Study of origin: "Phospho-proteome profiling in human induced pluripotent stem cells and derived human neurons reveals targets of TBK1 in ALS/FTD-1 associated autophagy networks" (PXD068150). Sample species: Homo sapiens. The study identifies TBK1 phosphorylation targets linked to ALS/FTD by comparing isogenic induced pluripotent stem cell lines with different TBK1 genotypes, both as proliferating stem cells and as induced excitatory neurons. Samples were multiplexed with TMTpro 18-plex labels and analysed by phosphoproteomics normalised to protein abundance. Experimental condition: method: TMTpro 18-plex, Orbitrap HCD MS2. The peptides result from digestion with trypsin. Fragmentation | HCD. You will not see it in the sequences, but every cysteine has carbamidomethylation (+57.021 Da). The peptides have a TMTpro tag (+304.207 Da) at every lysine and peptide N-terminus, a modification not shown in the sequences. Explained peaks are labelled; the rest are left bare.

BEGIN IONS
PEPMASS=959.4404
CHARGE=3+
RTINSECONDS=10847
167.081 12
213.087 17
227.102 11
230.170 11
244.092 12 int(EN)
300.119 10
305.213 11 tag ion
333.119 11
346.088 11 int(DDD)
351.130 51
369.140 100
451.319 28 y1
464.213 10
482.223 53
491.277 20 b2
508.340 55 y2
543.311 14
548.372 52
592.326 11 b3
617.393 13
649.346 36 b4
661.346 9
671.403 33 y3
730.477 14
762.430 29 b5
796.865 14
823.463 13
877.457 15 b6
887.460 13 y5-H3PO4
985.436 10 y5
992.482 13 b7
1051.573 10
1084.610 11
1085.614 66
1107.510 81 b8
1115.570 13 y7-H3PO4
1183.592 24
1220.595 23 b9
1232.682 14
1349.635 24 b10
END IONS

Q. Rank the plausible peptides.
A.
#1 ADTGLDDDIENEADIS[Phospho]M[Oxidation]YGK 99%

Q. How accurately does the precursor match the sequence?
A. The calculated m/z is 959.4395, so the error is +0.9 ppm.